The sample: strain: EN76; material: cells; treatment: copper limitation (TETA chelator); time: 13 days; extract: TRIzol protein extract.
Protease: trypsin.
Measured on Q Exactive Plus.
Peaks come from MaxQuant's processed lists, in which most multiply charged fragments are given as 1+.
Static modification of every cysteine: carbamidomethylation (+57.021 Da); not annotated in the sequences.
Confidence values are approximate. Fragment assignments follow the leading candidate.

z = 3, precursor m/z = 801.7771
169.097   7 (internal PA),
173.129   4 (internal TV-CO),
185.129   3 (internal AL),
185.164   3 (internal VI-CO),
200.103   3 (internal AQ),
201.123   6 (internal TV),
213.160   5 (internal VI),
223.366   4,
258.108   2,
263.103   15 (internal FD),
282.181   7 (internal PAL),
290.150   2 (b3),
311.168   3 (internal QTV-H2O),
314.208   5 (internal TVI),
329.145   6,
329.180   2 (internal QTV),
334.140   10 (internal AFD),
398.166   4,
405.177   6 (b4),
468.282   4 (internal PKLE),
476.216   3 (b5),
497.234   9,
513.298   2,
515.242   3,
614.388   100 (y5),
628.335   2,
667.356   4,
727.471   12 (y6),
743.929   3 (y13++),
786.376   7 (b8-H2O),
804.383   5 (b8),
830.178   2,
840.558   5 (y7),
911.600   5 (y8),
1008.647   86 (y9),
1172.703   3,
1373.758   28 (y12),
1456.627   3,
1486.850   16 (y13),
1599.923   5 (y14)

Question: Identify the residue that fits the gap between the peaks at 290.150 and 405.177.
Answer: gap=115.027; residue=aspartate (D); residue mass=115.027

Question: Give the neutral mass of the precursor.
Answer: Result 2402.309 Da; calc: (m/z − 1.00728) × 3.

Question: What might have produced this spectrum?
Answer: AAFDAQTVILSDYPALIPKLEK (0.99)

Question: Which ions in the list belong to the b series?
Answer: b3, b4, b5 and b8.